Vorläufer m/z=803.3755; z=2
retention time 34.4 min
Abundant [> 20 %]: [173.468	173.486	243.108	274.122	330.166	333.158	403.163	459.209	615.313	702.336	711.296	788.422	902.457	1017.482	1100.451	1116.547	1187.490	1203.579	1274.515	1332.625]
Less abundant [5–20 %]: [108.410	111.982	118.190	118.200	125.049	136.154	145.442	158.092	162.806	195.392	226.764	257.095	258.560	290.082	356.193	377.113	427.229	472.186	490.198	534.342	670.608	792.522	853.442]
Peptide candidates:
1. IC(cam)ESVDSISSTAISH 0.99
Chemical formula: C65H108N18O27S; Calculated monoisotopic mass: 1604.7352 Da; Precursor mass error: +0.8 ppm; Intensity explained: 48%; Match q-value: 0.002; Species: Schizosaccharomyces japonicus; Termini: one end was not made by the enzyme
Peak identities: 243.108 y2 | 274.122 b2 | 290.082 C(cam)E internal | 356.193 y3 | 377.113 C(cam)ES internal | 403.163 b3 | 427.229 y4 | 472.186 b4-H2O | 490.198 b4 | 615.313 y6 | 702.336 y7 | 902.457 y9 | 1017.482 y10 | 1116.547 y11 | 1203.579 y12 | 1332.625 y13

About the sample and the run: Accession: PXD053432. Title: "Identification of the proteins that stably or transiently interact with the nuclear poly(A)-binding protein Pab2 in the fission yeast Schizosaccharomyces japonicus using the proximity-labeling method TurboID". Organism(s): Schizosaccharomyces japonicus. Sample details: material: vegetative cells; genotype: Pab2-TurboID fusion; treatment: bait: Pab2-TurboID proximity labeling; extract: streptavidin enrichment of biotinylated proteins. Proteolysis was carried out with trypsin. Acquired on Orbitrap Fusion with HCD.